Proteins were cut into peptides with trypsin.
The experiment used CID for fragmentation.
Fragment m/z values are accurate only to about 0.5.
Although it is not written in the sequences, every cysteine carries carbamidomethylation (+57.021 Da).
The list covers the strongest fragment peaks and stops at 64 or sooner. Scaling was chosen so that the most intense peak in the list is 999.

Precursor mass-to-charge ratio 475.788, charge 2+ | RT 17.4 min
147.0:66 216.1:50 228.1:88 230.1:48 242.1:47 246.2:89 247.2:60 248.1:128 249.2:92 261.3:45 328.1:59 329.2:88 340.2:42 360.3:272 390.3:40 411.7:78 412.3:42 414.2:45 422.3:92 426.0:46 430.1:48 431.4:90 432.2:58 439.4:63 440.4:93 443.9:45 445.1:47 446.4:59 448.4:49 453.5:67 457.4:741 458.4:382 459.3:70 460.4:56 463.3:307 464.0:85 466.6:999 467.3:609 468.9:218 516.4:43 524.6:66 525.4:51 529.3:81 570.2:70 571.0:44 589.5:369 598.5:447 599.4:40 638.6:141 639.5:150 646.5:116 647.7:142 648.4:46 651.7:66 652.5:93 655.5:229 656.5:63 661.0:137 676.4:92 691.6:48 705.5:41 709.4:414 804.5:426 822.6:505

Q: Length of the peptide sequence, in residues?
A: It contains 8 residues.

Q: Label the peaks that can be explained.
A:
422.3	y3
638.6	y5
709.4	y6
822.6	y7
242.1	b2
529.3	b5
676.4	b6
804.5	b7
648.4	a6
466.6	precursor-H2O²⁺

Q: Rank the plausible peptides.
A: KLASEFKK (95%)

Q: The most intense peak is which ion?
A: The peak at m/z 466.6 is the ion precursor-H2O²⁺, which here means the whole peptide after loss of water.